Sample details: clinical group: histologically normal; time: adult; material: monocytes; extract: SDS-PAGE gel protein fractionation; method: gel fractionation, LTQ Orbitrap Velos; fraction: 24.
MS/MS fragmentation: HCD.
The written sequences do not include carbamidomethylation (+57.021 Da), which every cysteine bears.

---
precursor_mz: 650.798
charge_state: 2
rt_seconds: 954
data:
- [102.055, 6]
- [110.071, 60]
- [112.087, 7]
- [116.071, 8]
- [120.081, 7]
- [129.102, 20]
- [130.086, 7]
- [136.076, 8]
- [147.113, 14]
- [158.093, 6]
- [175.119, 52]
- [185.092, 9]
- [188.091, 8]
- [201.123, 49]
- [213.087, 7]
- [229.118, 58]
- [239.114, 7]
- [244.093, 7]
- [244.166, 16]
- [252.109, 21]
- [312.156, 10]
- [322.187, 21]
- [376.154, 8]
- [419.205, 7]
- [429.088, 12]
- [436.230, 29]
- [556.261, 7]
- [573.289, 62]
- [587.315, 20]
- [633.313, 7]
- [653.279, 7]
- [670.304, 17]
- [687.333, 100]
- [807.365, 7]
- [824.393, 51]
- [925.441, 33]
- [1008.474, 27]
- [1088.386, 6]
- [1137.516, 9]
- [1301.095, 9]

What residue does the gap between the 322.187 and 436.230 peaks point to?
Observed 114.043, residue mass 114.043, matched to asparagine (N).

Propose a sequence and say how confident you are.
VEM[+15.9949]THNHNFR (near certain)

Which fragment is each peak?
y5 at 687.33, y4 at 573.29, imm. H at 110.07, b2 at 229.12, y1 at 175.12, y6 at 824.39, a2 at 201.12, y7 at 925.44, y3 at 436.23, y8-CH4SO at 1008.47, y2 at 322.19, internal HN at 252.11, y5-NH3 at 670.30, b3-CH4SO at 312.16, y9-CH4SO at 1137.52, b3 at 376.15, internal TH at 239.11, imm. F at 120.08, y4-NH3 at 556.26, y3-NH3 at 419.21, y6-NH3 at 807.37, imm. R-NH3 at 112.09, y1-NH3 at 158.09, imm. E at 102.06

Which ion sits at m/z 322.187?
At m/z 322.187 the ion is y2, which denotes the last 2 residues (FR), charge 1+.

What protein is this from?
Heparin cofactor 2 (SERPIND1, P05546), residues 305 to 314.

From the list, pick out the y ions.
y1, y2, y3, y4, y5, y6 and y7.